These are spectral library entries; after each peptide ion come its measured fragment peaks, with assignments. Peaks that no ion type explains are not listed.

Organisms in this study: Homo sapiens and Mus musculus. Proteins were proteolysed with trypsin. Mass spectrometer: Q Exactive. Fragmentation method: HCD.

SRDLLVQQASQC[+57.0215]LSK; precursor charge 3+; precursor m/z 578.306
129.103 | 81.42 = y1-18
130.086 | 24.47 = y1-17
147.113 | 27.89 = y1
234.145 | 21.36 = y2
341.219 | 53.95 = LVQ internal
347.230 | 6.55 = y3
452.221 | 7.74 = y8-18(2+)
472.250 | 22.24 = b4
507.261 | 12.48 = y4
557.344 | 8.43 = a5
585.335 | 100.00 = b5
684.406 | 90.91 = b6
722.351 | 62.05 = y6
793.386 | 65.08 = y7
812.466 | 25.32 = b7
904.428 | 20.91 = y8-17
921.446 | 32.14 = y8
1032.474 | 11.57 = y9-17
P(correct): 99%